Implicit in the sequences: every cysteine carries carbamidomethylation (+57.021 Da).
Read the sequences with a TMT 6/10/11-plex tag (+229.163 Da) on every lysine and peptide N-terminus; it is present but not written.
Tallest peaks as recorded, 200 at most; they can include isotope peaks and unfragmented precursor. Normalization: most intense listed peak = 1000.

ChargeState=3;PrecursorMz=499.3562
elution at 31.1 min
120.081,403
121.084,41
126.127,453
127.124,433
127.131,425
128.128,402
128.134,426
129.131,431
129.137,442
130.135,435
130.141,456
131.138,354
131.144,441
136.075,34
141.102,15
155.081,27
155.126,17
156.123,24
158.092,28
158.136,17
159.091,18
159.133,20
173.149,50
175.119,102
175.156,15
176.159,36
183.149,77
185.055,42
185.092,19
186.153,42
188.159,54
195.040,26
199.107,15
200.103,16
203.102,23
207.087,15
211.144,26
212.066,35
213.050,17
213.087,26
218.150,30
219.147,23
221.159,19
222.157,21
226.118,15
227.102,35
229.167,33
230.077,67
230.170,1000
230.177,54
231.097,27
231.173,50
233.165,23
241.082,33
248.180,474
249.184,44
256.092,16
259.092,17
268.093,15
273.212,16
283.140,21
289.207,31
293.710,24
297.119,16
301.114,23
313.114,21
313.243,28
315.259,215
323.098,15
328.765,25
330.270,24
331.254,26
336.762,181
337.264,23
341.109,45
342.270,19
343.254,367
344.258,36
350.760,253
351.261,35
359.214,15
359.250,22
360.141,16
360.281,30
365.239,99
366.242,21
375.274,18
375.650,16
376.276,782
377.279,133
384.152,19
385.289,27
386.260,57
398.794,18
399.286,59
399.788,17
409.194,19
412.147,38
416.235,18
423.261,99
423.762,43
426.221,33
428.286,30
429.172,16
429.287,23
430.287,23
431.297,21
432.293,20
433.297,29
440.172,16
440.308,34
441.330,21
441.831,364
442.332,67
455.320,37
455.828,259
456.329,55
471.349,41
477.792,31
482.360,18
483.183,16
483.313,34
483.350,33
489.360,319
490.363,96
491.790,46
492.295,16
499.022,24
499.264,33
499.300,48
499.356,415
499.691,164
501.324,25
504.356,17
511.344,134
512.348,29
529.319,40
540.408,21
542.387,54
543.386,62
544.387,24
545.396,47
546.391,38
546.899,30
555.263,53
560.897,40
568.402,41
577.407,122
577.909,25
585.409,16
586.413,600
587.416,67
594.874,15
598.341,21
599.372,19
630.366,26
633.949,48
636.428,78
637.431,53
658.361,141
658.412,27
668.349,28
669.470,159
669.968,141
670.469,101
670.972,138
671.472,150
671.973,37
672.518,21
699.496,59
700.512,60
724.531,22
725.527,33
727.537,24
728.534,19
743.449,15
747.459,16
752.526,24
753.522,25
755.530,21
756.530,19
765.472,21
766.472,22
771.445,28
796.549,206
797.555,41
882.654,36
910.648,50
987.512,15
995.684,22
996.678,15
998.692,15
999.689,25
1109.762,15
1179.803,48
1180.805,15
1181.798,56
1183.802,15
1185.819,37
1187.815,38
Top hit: IKPLPIK (confidence 0.80); or LKPIPLK (confidence 0.15)
Assignments (best match): 126.127 = tag reporter, 127.124 = tag reporter, 127.131 = tag reporter, 128.128 = tag reporter, 128.134 = tag reporter, 129.131 = tag reporter, 129.137 = tag reporter, 130.135 = tag reporter, 130.141 = tag reporter, 131.138 = tag reporter, 131.144 = tag reporter, 230.170 = intact tag, 231.173 = intact tag M+1, 293.710 = y3++, 315.259 = a1, 343.254 = b1, 344.258 = b1 M+1, 350.760 = b2++, 351.261 = b2++ M+1, 359.250 = y1-NH3, 376.276 = y1, 377.279 = y1 M+1, 399.286 = b3++, 399.788 = b3++ M+1, 455.828 = b4++, 456.329 = b4++ M+1, 471.349 = y2-H2O, 489.360 = y2, 490.363 = y2 M+1, 499.356 = precursor+++, 499.691 = precursor+++ M+1, 504.356 = b5++, 560.897 = b6++, 568.402 = y3-H2O, 577.407 = y6++, 577.909 = y6++ M+1, 586.413 = y3, 587.416 = y3 M+1, 672.518 = a2, 699.496 = y4, 700.512 = b2, 796.549 = y5, 797.555 = y5 M+1, 882.654 = a4, 910.648 = b4

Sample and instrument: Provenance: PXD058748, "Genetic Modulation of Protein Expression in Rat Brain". The sample is from Rattus norvegicus. Recorded for this sample: material: whole brain. The digesting enzyme was trypsin. The measurements used Orbitrap Fusion as the mass spectrometer and HCD for fragmentation.